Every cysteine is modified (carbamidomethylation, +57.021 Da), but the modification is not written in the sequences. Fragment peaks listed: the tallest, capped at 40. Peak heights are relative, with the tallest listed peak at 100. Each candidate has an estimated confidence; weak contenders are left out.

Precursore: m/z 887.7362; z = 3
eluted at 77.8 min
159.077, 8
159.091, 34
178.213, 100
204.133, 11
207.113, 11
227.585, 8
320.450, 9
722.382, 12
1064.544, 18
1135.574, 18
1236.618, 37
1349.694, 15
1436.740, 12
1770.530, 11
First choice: YAWASEEDDASSLTADNLEK[GG]FGK
Reliability: good
Modified residues: a diglycine remnant of ubiquitin on K20; Theoretical neutral mass: 2660.1878 Da; Mass error: -0.4 ppm; Bonds covered: 7 of 22
Peak labels: {"y2": 204.13, "y5": 722.38, "y8": 1064.54, "y9": 1135.57, "y10": 1236.62, "y11": 1349.69, "y12": 1436.74, "a2": 207.11, "internal AS": 159.08, "immonium W": 159.09}

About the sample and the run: This one is from Homo sapiens. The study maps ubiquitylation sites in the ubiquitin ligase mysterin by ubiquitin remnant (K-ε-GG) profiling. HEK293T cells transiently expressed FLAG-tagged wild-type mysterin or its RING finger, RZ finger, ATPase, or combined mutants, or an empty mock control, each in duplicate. Conditions of this sample: strain: HEK293T; material: cells; genotype: mysterin ATPase mutant (K2426A/K2775A) overexpression; extract: K-ε-GG ubiquitin remnant peptide enrichment. Enzyme used for proteolysis: trypsin. The instrument was Orbitrap Fusion Lumos, and the fragmentation method was HCD.